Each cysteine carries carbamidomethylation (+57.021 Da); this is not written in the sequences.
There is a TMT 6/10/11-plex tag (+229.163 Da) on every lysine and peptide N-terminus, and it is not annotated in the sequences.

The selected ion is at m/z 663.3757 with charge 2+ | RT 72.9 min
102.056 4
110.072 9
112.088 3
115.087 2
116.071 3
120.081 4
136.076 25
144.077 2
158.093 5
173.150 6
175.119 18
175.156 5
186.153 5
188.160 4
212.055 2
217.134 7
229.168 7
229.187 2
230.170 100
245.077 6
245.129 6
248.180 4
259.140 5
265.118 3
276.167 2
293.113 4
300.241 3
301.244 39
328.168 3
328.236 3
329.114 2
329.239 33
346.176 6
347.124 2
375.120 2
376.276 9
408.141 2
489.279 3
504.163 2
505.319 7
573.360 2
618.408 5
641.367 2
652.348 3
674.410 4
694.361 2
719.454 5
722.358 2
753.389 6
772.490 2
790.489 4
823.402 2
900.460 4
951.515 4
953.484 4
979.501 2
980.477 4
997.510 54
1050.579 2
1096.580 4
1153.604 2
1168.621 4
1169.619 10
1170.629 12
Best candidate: VPFTYGGVTR [almost certain]
Mods: only the fixed ones
Error: +2.0 ppm
Cleavages seen: 8 of 9
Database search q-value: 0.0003
Protein: Joining chain of multimeric IgA and IgM (AK6, A0ABI7X8W1)
Measured neutral mass: 1324.737 Da
Matched peaks: {"imm(R-NH3)": 112.088, "imm(F)": 120.081, "imm(Y)": 136.076, "y1-NH3": 158.093, "y1": 175.119, "internal PF-CO": 217.134, "cleaved tag": 230.170, "internal PF": 245.129, "y2-NH3": 259.140, "internal TY": 265.118, "y2": 276.167, "a1": 301.244, "internal PFT-H2O": 328.168, "b1": 329.239, "internal PFT": 346.176, "y5": 489.279, "b3": 573.360, "y6": 652.348, "b4": 674.410, "y7": 753.389, "y8": 900.460, "b7": 951.515, "y9-H2O": 979.501, "y9-NH3": 980.477, "y9": 997.510, "b8": 1050.579}

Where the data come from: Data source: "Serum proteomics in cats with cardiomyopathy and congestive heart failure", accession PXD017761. Species sampled: Felis catus. The study looks for serum protein biomarkers of feline primary cardiomyopathy with congestive heart failure. Serum from cats with cardiomyopathy and congestive heart failure, cats with asymptomatic cardiomyopathy and healthy cats was compared by TMT-based quantitative proteomics. Each run is a TMT sixplex pool of five samples plus a pooled internal standard. Sample details: material: serum. Peptides were produced with trypsin as the protease. What were the spectra measured on? Q Exactive.